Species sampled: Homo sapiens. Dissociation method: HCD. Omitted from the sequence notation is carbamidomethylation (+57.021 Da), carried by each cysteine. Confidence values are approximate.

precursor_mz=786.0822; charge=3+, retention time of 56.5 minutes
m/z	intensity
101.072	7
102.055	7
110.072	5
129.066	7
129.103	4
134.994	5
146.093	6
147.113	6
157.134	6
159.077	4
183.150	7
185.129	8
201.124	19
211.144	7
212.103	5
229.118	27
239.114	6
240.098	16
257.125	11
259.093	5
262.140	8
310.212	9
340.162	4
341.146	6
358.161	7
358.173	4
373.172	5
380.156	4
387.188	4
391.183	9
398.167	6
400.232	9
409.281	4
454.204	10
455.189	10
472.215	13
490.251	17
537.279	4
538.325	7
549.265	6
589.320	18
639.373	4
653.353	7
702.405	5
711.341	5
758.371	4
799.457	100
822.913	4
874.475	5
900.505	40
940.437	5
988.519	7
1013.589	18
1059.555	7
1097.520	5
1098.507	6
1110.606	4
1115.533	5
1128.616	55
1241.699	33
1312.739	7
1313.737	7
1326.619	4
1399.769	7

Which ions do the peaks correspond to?
imm. E = 102.06; y1-H2O+ = 129.10; y1+ = 147.11; internal AI-CO = 157.13; internal SA = 159.08; internal PI-CO = 183.15; internal AI = 185.13; internal VE-CO = 201.12; internal PI = 211.14; internal VE = 229.12; internal EE = 259.09; y2+ = 262.14; internal PIV = 310.21; internal VEE = 358.16; y3-H2O+ = 373.17; internal EEK = 387.19; y3+ = 391.18; y7++ = 400.23; internal PIVV = 409.28; y4+ = 490.25; internal PIVVE = 538.33; y5+ = 589.32; internal PIVVED = 653.35; y6+ = 702.41; y7+ = 799.46; y8+ = 900.51; y9+ = 1013.59; y10-H2O+ = 1110.61; y10+ = 1128.62; y11+ = 1241.70; y12+ = 1312.74; y12+ isotope = 1313.74; y13+ = 1399.77

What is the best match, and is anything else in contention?
1) DVEKVEEKSAIDLTPIVVEDK - high